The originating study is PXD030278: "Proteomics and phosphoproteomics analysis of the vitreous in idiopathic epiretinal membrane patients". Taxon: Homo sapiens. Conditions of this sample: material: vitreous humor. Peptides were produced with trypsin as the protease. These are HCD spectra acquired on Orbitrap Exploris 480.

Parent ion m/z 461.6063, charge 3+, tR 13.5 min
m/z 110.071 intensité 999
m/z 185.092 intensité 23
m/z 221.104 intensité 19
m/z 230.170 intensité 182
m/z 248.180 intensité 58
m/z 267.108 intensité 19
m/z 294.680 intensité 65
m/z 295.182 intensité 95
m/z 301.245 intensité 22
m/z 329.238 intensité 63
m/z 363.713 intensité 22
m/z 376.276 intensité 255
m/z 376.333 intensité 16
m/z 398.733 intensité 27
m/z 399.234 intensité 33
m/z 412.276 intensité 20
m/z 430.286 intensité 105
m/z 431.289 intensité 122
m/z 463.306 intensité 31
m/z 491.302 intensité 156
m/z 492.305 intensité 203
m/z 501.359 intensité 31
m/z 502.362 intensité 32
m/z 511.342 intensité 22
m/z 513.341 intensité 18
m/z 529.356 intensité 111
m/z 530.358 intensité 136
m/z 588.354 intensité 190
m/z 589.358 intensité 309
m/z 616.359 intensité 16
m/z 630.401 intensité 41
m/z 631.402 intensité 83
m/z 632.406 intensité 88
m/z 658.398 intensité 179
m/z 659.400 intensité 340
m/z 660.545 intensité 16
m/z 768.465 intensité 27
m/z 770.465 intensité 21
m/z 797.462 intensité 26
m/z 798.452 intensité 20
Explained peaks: 376.28 y1; 491.30 y2; 588.35 y3; 294.68 y3^2; 329.24 b1; 430.29 b2; 529.36 b3; 658.40 b4; 412.28 b2-H2O; 511.34 b3-H2O; 301.25 a1; 501.36 a3; 630.40 a4; 267.11 internal EH; 110.07 immonium H; 230.17 cleaved tag
Possible identities:
1) (+229.16)-VTVEHPDK(+229.16) [99%]
Mods: a TMT 6/10/11-plex tag on the N-terminus and a TMT 6/10/11-plex tag on K8
Chemical formula: C56[13C]8H105N13[15N]2O18
Calculated monoisotopic mass: 1381.7971 Da
Precursor mass error: -0.0 ppm
Explained intensity: 58%
Species: Escherichia coli
Precursor neutral mass: 1381.797 Da
Order not fixed by the main ion series: none